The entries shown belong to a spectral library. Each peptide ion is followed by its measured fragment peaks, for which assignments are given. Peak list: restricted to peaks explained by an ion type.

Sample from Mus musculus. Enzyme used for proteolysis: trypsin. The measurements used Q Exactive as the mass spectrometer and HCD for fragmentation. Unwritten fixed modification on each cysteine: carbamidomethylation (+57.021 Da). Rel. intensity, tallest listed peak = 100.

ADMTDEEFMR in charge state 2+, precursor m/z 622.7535
102.0552	12	immonium E
104.0532	100	immonium M
120.0810	41	immonium F
158.0925	6	y1-NH3
159.0773	16	a2
175.1192	26	y1
187.0716	22	b2
199.0717	5	internal-TD-H2O
205.1009	7	internal-MT-CO
217.0815	7	internal-TD
219.0803	9	internal-DM-CO
233.0960	9	internal-MT
245.0770	7	internal-DE
247.0751	5	internal-DM
249.1233	23	internal-EF-CO
277.1184	11	internal-EF
306.1597	8	y2
318.1128	6	b3
453.2296	10	y3
582.2723	15	y4
711.3151	27	y5
826.3405	46	y6
927.3896	51	y7
1058.4264	14	y8
Confidence in the match: almost certain, 99%

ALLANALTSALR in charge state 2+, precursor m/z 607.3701
86.0968	100	immonium L/I
87.0560	3	immonium N
157.1338	46	a2
158.0925	3	y1-NH3
175.1193	14	y1
185.1288	71	b2
186.0881	6	internal-AN
189.0864	3	internal-TS
199.1811	6	internal-LL-CO
215.1398	6	internal-LT
227.1758	4	internal-LL
257.1253	3	internal-ANA
298.2132	28	b3
299.1723	6	internal-LAN
359.2427	4	y3
369.2508	4	b4
370.2097	5	internal-LANA
446.2713	10	y4
466.2652	8	b5-NH3
547.3221	25	y5
660.4043	28	y6
731.4426	16	y7
845.4854	44	y8
899.4952	4	y9-NH3
916.5242	38	y9
1029.6110	15	y10
Confidence in the match: almost certain, 99%

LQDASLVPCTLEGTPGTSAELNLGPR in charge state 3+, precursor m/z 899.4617
201.1242	6	internal-SL
228.1341	5	internal-LN
242.1510	12	b2
244.0936	10	internal-QD
258.0904	11	internal-PC
282.1811	11	internal-SLV-H2O
300.1905	9	internal-SLV
329.1936	12	y3
341.1275	10	internal-PCT-H2O
357.1759	12	b3
359.1389	10	internal-PCT
371.2309	6	internal-ASLV
387.1862	10	internal-DASL
472.2221	7	internal-PCTL
597.3077	14	y12-H2O^2+
600.3378	10	a6
601.2655	18	internal-PCTLE
606.3194	45	y12^2+
610.3150	6	b6-H2O
628.3313	11	b6
669.4069	13	y6
709.3875	7	b7-H2O
710.3810	10	b7-NH3
727.3957	19	b7
798.4473	6	y7
869.4893	10	y8
956.5121	19	y9
976.4792	17	y19-H2O^2+
985.4882	33	y19^2+
1057.5688	7	y10
1114.5845	13	y11
1193.6172	7	y12-H2O
1211.6354	100	y12
1369.7065	16	y14
1498.7498	12	y15
Confidence in the match: almost certain, 99%

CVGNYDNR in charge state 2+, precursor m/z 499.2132
72.0811	9	immonium V
87.0555	2	immonium N
112.0868	2	immonium R-NH3
133.0432	19	a1
136.0759	13	immonium Y
158.0923	3	y1-NH3
172.0718	2	internal-GN
175.1190	9	y1
232.1117	100	a2
260.1064	13	b2
272.1362	3	y2-NH3
289.1624	25	y2
317.1287	3	b3
404.1884	4	y3
490.2101	3	prec-H2O^2+
490.7146	3	prec-H2O^2+ M+1
567.2518	6	y4
681.2951	4	y5
721.2934	5	y6-NH3
738.3179	61	y6
837.3846	5	y7
Confidence in the match: almost certain, 99%